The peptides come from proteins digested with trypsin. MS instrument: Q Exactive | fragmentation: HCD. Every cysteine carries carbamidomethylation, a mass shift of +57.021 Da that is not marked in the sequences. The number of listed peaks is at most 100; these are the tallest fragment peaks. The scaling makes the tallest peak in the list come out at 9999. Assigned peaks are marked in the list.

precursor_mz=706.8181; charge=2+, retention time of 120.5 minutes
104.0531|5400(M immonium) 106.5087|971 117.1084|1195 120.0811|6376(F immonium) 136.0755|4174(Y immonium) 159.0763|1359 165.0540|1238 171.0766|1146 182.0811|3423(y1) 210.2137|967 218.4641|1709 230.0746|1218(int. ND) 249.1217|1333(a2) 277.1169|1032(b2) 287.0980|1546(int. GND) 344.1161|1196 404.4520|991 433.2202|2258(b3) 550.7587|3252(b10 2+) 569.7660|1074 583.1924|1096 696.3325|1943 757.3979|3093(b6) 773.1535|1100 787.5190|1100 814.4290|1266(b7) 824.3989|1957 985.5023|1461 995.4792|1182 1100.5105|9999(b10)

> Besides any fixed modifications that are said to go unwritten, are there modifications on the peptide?
No modifications to list.

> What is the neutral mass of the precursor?
Take the m/z, subtract 1.00728, multiply what remains by 2, and you get 1411.622 Da.

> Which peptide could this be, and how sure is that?
FERPNLGGNDMY
Posterior probability: 0.99